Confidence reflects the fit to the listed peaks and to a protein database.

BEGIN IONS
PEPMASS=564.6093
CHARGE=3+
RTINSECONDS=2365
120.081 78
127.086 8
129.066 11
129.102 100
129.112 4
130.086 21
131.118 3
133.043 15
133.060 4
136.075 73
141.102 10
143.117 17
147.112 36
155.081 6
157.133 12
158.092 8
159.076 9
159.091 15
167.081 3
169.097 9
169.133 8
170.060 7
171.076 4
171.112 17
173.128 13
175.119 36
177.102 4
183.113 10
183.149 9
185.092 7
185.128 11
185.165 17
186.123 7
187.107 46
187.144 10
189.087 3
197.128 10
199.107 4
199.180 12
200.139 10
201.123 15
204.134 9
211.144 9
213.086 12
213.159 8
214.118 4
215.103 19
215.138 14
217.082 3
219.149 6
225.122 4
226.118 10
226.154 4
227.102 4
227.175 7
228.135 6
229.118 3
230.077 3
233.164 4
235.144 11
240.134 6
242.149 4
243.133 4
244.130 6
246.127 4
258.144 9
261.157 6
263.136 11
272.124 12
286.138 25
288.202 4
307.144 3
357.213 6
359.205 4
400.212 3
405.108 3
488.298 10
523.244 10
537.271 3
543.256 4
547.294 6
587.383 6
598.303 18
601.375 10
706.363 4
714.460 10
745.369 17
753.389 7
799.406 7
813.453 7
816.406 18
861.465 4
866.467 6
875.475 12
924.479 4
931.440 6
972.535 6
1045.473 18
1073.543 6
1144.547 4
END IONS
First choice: LGDVYVNDAFGTAH(cam)R
Estimated confidence: moderate, 70%
Assigned peaks:
m/z 120.08: imm(F)
m/z 129.11: imm(R)
m/z 136.08: imm(Y)
m/z 143.12: a2
m/z 158.09: y1-NH3
m/z 171.11: b2
m/z 175.12: y1
m/z 258.14: a3
m/z 272.12: GDV internal
m/z 286.14: b3
m/z 523.24: y9++
m/z 598.30: y5
m/z 745.37: y6
m/z 816.41: y7
m/z 931.44: y8
m/z 1045.47: y9
m/z 1144.55: y10

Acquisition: Sample origin: Homo sapiens. Experimental condition: strain: UM-UC-3; material: cultured cells; genotype: HDAC5 overexpression (lentiviral); health: urothelial carcinoma; medium: DMEM GlutaMAX with 10% fetal calf serum. Protease: trypsin. Instrument: Q Exactive, HCD.